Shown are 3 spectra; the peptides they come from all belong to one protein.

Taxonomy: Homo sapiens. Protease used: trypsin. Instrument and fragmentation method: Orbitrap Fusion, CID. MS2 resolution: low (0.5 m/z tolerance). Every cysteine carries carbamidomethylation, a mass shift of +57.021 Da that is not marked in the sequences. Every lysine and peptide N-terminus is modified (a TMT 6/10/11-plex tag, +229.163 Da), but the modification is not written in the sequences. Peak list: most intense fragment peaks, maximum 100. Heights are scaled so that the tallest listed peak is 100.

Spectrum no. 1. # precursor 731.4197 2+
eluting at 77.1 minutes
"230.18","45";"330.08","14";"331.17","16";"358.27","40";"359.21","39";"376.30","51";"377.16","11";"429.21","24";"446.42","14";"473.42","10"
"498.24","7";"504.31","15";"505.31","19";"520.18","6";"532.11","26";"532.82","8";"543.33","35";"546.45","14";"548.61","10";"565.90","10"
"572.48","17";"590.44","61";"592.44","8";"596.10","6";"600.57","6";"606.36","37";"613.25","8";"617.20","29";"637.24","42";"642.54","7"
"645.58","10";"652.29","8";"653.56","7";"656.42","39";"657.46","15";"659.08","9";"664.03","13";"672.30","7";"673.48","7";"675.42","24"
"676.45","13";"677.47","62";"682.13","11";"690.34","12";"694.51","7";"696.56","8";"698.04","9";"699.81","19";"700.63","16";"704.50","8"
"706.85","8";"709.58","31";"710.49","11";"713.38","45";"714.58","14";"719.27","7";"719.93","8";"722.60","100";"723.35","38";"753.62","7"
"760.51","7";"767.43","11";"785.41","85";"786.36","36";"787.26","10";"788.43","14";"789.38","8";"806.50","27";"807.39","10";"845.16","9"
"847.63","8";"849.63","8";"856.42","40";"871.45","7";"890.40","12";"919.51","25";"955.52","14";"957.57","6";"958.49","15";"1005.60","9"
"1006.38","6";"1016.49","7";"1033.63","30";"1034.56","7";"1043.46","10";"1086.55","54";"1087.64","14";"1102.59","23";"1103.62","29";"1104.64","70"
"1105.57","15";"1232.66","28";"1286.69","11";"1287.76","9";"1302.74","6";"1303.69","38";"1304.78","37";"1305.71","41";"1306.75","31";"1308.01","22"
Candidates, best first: {"QANLEATEK": 0.99}
Peak labels: 358.27 b1; 376.30 y1; 377.16 y1 isotope; 429.21 b2; 505.31 y2; 543.33 b3; 606.36 y3; 656.42 b4; 657.46 b4 isotope; 677.47 y4; 722.60 prec-H2O++; 767.43 b5-H2O; 785.41 b5; 786.36 b5 isotope; 788.43 y5-H2O; 789.38 y5-H2O isotope; 806.50 y5; 807.39 y5 isotope; 856.42 b6; 919.51 y6; 957.57 b7; 1016.49 y7-NH3; 1033.63 y7; 1034.56 y7 isotope; 1086.55 b8; 1104.64 y8; 1105.57 y8 isotope

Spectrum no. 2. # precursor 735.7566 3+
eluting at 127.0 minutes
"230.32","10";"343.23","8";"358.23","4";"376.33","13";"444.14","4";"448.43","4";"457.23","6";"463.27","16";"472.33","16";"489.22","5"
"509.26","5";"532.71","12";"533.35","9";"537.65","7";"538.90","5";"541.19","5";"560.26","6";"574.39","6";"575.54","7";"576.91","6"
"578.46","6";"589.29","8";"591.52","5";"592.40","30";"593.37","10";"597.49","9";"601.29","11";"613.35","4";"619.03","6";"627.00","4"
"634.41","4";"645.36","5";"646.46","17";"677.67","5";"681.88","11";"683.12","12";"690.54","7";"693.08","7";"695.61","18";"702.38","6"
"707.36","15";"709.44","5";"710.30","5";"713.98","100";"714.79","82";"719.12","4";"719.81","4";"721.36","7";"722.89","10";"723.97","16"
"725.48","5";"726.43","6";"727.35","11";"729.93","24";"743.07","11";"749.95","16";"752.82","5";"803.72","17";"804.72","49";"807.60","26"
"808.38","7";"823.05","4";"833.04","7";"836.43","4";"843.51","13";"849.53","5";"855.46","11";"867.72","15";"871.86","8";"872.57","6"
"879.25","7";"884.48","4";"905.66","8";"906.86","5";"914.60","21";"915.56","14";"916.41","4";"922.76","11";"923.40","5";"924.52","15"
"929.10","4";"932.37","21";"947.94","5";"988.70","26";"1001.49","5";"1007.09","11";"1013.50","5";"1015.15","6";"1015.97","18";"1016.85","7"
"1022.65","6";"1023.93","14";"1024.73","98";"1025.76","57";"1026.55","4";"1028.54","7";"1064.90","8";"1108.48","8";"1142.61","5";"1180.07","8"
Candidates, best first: {"LEEELANLKDESK": 0.99}
Peak labels: 343.23 b1; 376.33 y1; 463.27 y2; 472.33 b2; 574.39 y3-H2O; 589.29 y6++; 592.40 y3; 593.37 y3 isotope; 601.29 b3; 646.46 y7++; 681.88 y8++; 707.36 y4; 749.95 b9++; 807.60 b10++; 843.51 b5; 867.72 y11++; 914.60 b6; 932.37 y12++; 1028.54 b7

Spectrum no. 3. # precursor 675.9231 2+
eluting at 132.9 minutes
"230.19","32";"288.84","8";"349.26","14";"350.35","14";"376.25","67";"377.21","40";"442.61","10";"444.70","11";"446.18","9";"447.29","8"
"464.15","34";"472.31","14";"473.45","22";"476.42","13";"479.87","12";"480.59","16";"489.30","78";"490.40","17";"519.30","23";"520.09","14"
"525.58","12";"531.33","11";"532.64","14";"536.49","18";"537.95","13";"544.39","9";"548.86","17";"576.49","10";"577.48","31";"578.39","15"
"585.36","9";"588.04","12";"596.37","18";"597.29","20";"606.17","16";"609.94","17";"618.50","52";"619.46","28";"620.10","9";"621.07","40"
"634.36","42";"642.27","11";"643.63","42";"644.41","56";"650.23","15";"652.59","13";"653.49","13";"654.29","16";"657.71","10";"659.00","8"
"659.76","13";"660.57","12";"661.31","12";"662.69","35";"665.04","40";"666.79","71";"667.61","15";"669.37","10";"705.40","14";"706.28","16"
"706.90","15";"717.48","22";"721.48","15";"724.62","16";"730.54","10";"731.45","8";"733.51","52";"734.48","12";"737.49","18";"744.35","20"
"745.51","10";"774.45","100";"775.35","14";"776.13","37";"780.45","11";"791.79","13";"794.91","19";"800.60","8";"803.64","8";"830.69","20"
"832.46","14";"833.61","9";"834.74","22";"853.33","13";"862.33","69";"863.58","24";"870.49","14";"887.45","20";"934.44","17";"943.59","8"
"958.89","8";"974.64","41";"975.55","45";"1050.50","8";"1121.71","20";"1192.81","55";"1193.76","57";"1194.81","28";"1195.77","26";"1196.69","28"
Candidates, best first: {"FSLGVEIK": 0.99}
Peak labels: 349.26 a1; 376.25 y1; 446.18 b2-H2O; 464.15 b2; 472.31 y2-NH3; 489.30 y2; 490.40 y2 isotope; 577.48 b3; 578.39 b3 isotope; 618.50 y3; 619.46 y3 isotope; 634.36 b4; 666.79 prec-H2O++; 717.48 y4; 733.51 b5; 734.48 b5 isotope; 774.45 y5; 775.35 y5 isotope; 862.33 b6; 870.49 y6-NH3; 887.45 y6; 974.64 y7; 975.55 b7

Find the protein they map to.
Golgin subfamily B member 1 (GOLGB1, Q14789).